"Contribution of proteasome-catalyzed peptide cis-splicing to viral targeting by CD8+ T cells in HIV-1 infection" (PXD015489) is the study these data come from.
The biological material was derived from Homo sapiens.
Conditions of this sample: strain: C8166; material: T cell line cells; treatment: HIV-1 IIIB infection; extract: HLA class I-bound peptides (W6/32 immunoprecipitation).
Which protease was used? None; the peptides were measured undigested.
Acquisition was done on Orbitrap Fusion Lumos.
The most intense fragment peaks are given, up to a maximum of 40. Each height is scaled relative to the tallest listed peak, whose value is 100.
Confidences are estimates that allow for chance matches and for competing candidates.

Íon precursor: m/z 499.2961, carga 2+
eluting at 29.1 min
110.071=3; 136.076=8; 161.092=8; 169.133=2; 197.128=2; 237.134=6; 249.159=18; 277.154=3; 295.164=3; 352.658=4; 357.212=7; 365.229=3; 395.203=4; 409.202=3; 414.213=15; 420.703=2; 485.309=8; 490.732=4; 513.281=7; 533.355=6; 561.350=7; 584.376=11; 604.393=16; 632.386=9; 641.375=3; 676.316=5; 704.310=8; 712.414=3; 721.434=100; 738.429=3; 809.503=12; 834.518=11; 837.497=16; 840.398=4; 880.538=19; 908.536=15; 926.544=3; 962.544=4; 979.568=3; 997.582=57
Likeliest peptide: YIHVKPVAA
Reliability: secure, 99%
Alternative assignments: n/a
Mods: none; Formula: C48H76N12O11; Precursor mass error: +2.0 ppm; Share of listed intensity explained: 79%; Cleavages seen: 8 of 8; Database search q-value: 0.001; Protein: Replication factor C subunit 1 (RFC1, P35251); Protein positions: 889-897; Protein's organism: Homo sapiens; Neutral mass: 996.578 Da; Residues whose order the peaks leave open: none
Marked peaks:
110.071=3 imm. H; 136.076=8 imm. Y; 161.092=8 y2; 169.133=2 int. PV-CO; 197.128=2 int. PV; 237.134=6 int. HV; 249.159=18 a2; 277.154=3 b2; 295.164=3 ?; 352.658=4 ?; 357.212=7 y4; 365.229=3 int. HVK; 395.203=4 ?; 409.202=3 ?; 414.213=15 b3; 420.703=2 ?; 485.309=8 y5; 490.732=4 ?; 513.281=7 b4; 533.355=6 ?; 561.350=7 ?; 584.376=11 y6; 604.393=16 ?; 632.386=9 ?; 641.375=3 b5; 676.316=5 ?; 704.310=8 ?; 712.414=3 ?; 721.434=100 y7; 738.429=3 b6; 809.503=12 a7; 834.518=11 y8; 837.497=16 b7; 840.398=4 ?; 880.538=19 a8; 908.536=15 b8; 926.544=3 ?; 962.544=4 ?; 979.568=3 ?; 997.582=57 p